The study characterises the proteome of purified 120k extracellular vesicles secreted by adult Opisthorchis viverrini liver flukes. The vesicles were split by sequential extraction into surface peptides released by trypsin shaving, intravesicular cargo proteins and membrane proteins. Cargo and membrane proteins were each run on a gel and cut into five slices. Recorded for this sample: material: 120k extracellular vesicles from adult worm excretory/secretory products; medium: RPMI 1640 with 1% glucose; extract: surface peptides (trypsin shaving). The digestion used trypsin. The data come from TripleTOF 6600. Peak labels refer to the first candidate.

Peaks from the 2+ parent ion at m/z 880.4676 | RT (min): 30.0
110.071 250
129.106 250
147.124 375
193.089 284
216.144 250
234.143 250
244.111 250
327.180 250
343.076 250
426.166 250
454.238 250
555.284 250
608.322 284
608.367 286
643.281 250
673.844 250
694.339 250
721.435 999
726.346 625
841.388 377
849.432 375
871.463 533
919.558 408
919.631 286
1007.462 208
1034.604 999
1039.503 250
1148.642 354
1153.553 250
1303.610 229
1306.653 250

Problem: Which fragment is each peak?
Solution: {"721.435": "b7", "1034.604": "b10", "726.346": "y7", "871.463": "parent-H2O++", "919.558": "b9", "1148.642": "b11", "673.844": "b14-NH3++", "234.143": "y2", "327.180": "b3", "454.238": "y4", "555.284": "y5", "1039.503": "y10"}

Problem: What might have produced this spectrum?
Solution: [+42.0106]-AGRLPAIVVDNGTGYSK - firm, 99%

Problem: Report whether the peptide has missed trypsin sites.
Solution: Uncut after R3; total 1.

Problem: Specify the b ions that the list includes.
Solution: b3, b7, b9, b10 and b11.

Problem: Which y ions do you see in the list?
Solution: y2, y4, y5, y7 and y10.

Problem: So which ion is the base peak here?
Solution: m/z 721.435 is b7: the first 7 residues (AGRLPAI), charge 1+.